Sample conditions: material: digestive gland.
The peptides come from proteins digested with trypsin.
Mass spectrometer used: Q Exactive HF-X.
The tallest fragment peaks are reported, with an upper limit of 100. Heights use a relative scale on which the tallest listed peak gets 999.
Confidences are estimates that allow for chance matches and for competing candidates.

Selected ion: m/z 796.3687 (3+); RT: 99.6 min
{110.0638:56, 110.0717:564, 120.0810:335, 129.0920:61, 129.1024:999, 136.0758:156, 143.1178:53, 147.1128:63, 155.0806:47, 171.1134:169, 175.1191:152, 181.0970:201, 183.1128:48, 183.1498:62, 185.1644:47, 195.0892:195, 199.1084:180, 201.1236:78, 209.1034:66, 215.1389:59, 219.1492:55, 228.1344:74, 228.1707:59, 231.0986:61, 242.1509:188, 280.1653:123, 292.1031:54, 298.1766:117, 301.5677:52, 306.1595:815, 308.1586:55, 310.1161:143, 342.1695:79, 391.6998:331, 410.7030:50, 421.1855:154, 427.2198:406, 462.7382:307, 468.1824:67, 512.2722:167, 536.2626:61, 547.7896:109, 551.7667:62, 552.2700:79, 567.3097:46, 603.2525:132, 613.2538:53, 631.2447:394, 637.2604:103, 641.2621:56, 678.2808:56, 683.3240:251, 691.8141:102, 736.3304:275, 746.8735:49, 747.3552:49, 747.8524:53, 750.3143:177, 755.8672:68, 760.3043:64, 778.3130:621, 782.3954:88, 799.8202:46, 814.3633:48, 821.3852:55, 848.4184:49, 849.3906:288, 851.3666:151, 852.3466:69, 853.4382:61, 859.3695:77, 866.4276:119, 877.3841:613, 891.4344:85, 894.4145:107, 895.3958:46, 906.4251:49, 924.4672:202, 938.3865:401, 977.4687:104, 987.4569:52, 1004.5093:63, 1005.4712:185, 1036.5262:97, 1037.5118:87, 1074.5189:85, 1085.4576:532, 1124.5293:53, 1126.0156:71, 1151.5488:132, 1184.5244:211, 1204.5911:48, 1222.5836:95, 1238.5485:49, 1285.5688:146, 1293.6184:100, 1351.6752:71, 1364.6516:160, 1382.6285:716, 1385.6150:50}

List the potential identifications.
1) HGDTGYFVKPTVFSDVTDDMR (confidence 99%)

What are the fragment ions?
mz,ion
175.1191,y1 +R
306.1595,y2 +M
421.1855,y3 +D
637.2604,y5 +TD
736.3304,y6 +V
851.3666,y7 +D
938.3865,y8 +S
1085.4576,y9 +F
1184.5244,y10 +V
1285.5688,y11 +T
1382.6285,y12 +P
691.8141,y12++
755.8672,y13++ +K
195.0892,b2 +HG
310.1161,b3 +D
468.1824,b5 +TG
631.2447,b6 +Y
778.3130,b7 +F
877.3841,b8 +V
1005.4712,b9 +K
551.7667,b10++ +P
747.3552,y13-NH3++
292.1031,b3-H2O
760.3043,b7-H2O
859.3695,b8-H2O
987.4569,b9-H2O
603.2525,a6
849.3906,a8
171.1134,internal PT-CO
181.0970,internal PT-H2O
183.1128,internal TV-H2O
199.1084,internal PT
201.1236,internal TV
228.1707,internal VK
280.1653,internal PTV-H2O
298.1766,internal PTV
110.0717,imm H
120.0810,imm F
136.0758,imm Y
552.2700,b10++ isotope
747.8524,y13-NH3++ isotope

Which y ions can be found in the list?
y1, y2, y3, y5, y6, y7, y8, y9, y10, y11, y12 and y13.

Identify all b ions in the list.
b2, b3, b5, b6, b7, b8, b9 and b10.

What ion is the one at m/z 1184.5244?
Ion: y10. m/z: 1184.5244. Corresponds to the last 10 residues (VFSDVTDDMR), charge 1+.

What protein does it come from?
Omega-crystallin (DPMN_137936, A0A9D4G6D6, Dreissena polymorpha), residues 366 to 386.